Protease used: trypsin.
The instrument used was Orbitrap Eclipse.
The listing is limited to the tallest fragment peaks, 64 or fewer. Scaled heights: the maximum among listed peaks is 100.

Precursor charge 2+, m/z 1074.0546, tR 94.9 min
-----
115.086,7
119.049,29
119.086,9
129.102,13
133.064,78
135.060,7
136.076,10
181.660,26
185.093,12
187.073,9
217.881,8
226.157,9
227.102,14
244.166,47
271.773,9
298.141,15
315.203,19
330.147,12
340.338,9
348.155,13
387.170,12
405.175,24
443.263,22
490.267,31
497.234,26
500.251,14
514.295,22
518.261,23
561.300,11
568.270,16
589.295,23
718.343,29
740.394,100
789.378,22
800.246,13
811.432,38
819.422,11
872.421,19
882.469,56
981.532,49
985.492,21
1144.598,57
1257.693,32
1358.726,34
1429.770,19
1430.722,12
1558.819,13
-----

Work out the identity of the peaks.
* 740.39 = y8
* 1144.60 = y12
* 882.47 = y10
* 981.53 = y11
* 244.17 = y2
* 811.43 = y9
* 1358.73 = y14
* 1257.69 = y13
* 490.27 = a5
* 718.34 = b7
* 497.23 = PEAGAA internal
* 405.18 = b4
* 518.26 = b5
* 589.30 = b6
* 514.30 = y6
* 789.38 = b8
* 443.26 = y5
* 985.49 = b10-H2O
* 872.42 = b9-H2O
* 315.20 = y3
* 1429.77 = y15
* 298.14 = APE internal
* 227.10 = PE internal
* 500.25 = b5-H2O
* 129.10 = y1-H2O
* 1558.82 = y16
* 348.16 = b3
* 387.17 = b4-H2O
* 330.15 = b3-H2O
* 185.09 = b2
* 561.30 = a6
* 136.08 = immonium Y
* 226.16 = y2-H2O

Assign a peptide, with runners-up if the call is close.
PSYGLAEATLYVAAPEAGAAPK, 0.99